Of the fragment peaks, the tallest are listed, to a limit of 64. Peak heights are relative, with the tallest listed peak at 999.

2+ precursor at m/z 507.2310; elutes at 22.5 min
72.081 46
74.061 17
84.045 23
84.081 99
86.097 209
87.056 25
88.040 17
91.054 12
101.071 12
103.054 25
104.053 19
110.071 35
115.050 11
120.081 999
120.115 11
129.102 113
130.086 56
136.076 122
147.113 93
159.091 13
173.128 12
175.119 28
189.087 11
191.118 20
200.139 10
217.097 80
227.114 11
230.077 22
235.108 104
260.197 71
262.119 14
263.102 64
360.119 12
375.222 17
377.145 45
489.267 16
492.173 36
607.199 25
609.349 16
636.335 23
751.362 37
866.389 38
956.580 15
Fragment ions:
84.08,imm K-NH3
86.10,imm L/I
87.06,imm N
88.04,imm D
120.08,imm F
129.10,y1-H2O
130.09,y1-NH3
147.11,y1
230.08,int ND
235.11,a2
260.20,y2
262.12,int FN
263.10,b2
360.12,b3-H2O
375.22,y3
377.15,int DFN
489.27,y4
492.17,int DDFN
636.34,y5
751.36,y6
866.39,y7
Peptide: FDDFNDIK (99%)
Elemental formula: C46H64N10O16; Mass error: -2.7 ppm; Matched intensity: 79%; Backbone bonds with an ion: 7 of 7

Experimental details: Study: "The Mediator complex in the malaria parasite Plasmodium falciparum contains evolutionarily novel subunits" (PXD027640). Sample origin: Plasmodium falciparum 3D7. Recorded for this sample: strain: 3D7; genotype: PfMed31 HA-tagged; treatment: bait: PfMed31-HA. Protease used: trypsin. Mass spectrometer: Q Exactive.